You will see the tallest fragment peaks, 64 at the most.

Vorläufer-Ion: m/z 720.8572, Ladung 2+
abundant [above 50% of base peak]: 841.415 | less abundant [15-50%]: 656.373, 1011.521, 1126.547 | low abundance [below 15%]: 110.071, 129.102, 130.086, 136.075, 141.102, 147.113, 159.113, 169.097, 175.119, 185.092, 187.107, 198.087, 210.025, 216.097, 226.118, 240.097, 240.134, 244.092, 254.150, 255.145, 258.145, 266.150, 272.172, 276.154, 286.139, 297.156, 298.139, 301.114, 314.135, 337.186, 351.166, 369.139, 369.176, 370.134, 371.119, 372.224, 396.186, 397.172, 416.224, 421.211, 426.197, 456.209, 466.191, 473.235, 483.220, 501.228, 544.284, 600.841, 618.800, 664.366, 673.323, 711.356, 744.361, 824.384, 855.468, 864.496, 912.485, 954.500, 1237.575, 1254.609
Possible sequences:
1. VSQN[Deamidated]GLPAEQGSPR - 99%
Modifications: deamidation on N4
Elemental formula: C59H97N19O23
Backbone bonds with an ion: 11 of 13
Organism: Homo sapiens
Residues whose order the peaks leave open: V1-S2, G11-S12
Fragment assignments:
* 175.119 = y1 +R
* 272.172 = y2 +P
* 416.224 = y4 +GS
* 544.284 = y5 +Q
* 673.323 = y6 +E
* 744.361 = y7 +A
* 841.415 = y8 +P
* 421.211 = y8(2+)
* 954.500 = y9 +L
* 1011.521 = y10 +G
* 1126.547 = y11 +N[Deamidated]
* 1254.609 = y12 +Q
* 187.107 = b2 +VS
* 255.145 = y2-NH3
* 824.384 = y8-NH3
* 1237.575 = y12-NH3
* 618.800 = y12-H2O(2+)
* 169.097 = b2-H2O
* 297.156 = b3-H2O
* 298.139 = b3-NH3
* 159.113 = a2
* 185.092 = internal-SP
* 198.087 = internal-SQ-H2O
* 216.097 = internal-SQ
* 244.092 = internal-QN[Deamidated]
* 286.139 = internal-N[Deamidated]GL
* 301.114 = internal-QN[Deamidated]G
* 426.197 = internal-PAEQ
* 483.220 = internal-PAEQG

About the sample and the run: The sample was obtained from Homo sapiens. Experimental condition: clinical group: histologically normal; time: adult; material: frontal cortex; extract: basic reversed-phase peptide fractionation; method: basic reversed-phase fractionation, LTQ Orbitrap Elite; fraction: 05. Precursors were fragmented using HCD.